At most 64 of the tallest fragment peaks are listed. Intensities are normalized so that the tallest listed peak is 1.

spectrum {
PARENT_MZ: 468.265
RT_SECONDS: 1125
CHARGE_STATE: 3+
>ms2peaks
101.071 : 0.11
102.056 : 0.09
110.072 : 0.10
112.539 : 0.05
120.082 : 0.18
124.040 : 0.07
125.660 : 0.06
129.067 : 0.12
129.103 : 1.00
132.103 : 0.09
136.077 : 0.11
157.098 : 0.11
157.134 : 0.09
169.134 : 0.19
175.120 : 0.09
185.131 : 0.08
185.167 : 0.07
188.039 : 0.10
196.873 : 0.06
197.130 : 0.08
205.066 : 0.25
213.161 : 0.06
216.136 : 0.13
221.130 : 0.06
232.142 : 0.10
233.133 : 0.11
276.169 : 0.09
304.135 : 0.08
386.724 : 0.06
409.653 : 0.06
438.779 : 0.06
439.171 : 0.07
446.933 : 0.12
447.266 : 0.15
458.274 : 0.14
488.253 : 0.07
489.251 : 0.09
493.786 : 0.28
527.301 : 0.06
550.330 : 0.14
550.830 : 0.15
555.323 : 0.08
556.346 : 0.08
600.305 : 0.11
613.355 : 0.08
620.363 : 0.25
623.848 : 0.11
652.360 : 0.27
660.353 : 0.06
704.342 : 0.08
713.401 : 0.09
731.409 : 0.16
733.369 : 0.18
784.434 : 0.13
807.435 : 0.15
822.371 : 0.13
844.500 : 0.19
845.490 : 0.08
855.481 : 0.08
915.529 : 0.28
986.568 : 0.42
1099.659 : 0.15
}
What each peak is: 132.103 (y1); 731.409 (y6); 844.500 (y7); 915.529 (y8); 458.274 (y8^2+); 986.568 (y9); 493.786 (y9^2+); 1099.659 (y10); 550.330 (y10^2+); 623.848 (y11^2+); 652.360 (y12^2+); 157.098 (b2); 304.135 (b3); 488.253 (b5); 713.401 (y6-H2O); 620.363 (y12-CH4SO^2+); 129.103 (a2); 446.933 (p-CH4SO^3+); 157.134 (int. IA-CO); 185.131 (int. IA); 205.066 (int. GM(ox)); 102.056 (E immonium); 447.266 (p-CH4SO^3+ isotope); 550.830 (y10^2+ isotope)
Leading candidate: VGM(ox)IAAIERGEKI, probability 99%
Elemental formula: C60H107N17O19S
Monoisotopic mass: 1401.7650 Da
Intensity explained: 57%
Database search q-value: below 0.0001
Protein match: Galactose-6-phosphate isomerase/Ribose-5-phosphate isomerase (DEACI_0368, A0A8S0WVN3)
Residues the ladder does not order: E8-K12

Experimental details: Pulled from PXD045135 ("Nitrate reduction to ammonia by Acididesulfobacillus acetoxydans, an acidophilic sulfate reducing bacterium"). Sample: Acididesulfobacillus acetoxydans. The protease used was trypsin. Instrument = Orbitrap Exploris 480; fragmentation = HCD.